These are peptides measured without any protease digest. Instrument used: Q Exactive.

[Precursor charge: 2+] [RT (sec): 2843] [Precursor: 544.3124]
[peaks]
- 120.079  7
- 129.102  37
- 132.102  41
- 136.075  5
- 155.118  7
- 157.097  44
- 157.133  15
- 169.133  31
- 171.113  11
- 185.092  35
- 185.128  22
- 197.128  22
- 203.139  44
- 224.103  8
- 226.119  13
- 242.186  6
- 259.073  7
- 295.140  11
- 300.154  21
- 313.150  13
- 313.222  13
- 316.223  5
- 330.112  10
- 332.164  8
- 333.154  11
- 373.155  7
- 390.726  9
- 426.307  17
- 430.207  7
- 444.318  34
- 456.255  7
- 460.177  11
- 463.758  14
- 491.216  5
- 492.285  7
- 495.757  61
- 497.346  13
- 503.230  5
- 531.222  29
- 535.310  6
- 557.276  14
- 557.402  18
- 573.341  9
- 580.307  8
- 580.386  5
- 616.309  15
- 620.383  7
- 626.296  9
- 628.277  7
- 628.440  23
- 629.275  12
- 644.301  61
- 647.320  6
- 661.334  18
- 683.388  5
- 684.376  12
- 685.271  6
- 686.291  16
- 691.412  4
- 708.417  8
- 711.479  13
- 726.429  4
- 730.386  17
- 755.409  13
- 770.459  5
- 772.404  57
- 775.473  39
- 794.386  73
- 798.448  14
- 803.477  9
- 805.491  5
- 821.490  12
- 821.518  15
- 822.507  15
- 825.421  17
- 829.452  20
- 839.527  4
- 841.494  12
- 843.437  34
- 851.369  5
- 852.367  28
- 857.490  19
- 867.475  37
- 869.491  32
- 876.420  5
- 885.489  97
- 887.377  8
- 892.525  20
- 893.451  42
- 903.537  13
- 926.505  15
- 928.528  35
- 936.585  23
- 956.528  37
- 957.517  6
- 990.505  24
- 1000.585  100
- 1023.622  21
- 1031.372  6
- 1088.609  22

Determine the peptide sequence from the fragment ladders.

Precursor (2+) at m/z 544.3124: neutral mass 1086.610 Da.

Stepping through the y ions from the C-terminus, beginning from water plus a proton (19.018):
y1 132.102: +113.084 = L/I
y2 203.139: +71.037 = A
y3 316.223: +113.084 = L/I
y4 444.318: +128.095 = K
y5 557.402: +113.084 = L/I
y6 628.440: +71.038 = A
y7 775.473: +147.033 = M(+15.99)
y8 903.537: +128.064 = Q
y9 1000.585: +97.048 = P
MH+ exceeds the last y ion by 87.03, corresponding to S

b-ion series, N-terminus onward, starting at 1.007 (a proton):
b2 185.092: +184.085 = a gap consistent with P + S
b3 313.150: +128.058 = Q
b5 531.222: +218.072 = a gap consistent with A + M(+15.99), or M + S
b6 644.301: +113.079 = L/I
b7 772.404: +128.103 = K
b8 885.489: +113.085 = L/I
b9 956.528: +71.039 = A
Step from the final b ion to the whole peptide (MH+ - H2O): 113.08 = L/I

Assigned peptide SPQM[Oxidation]ALKLAL, theoretical mass 1086.611 Da. Caveat: nothing in these steps tells L from I.

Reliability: confident
Fragment annotation: y1 132.102, a2 157.097, b2 185.092, y2-H2O 185.128, y2 203.139, int. PQ 226.119, int. LK 242.186, b3-H2O 295.140, b3 313.150, int. ALK 313.222, y3 316.223, int. M[Oxidation]AL 332.164, int. PQM[Oxidation] 373.155, y4-H2O 426.307, y4 444.318, y9-NH3^2 492.285, a5 503.230, b5 531.222, precursor-H2O^2 535.310, int. PQM[Oxidation]AL 557.276, y5 557.402, b6-CH4SO 580.307, a6 616.309, b6-H2O 626.296, y6 628.440, b6 644.301, y7-CH4SO 711.479, b7 772.404, y7 775.473, b8-CH4SO 821.490, a8 857.490, b8-H2O 867.475, b8 885.489, b9-CH4SO 892.525, y8 903.537, a9 928.528, y9-CH4SO 936.585, b9 956.528, y9 1000.585
Likely also present: VPVFRPM[Oxidation]DL, 2+, precursor 545.29. Ions: b2 197.128, y4 491.216, y5 647.320, y6 794.386, y7 893.451, y8 990.505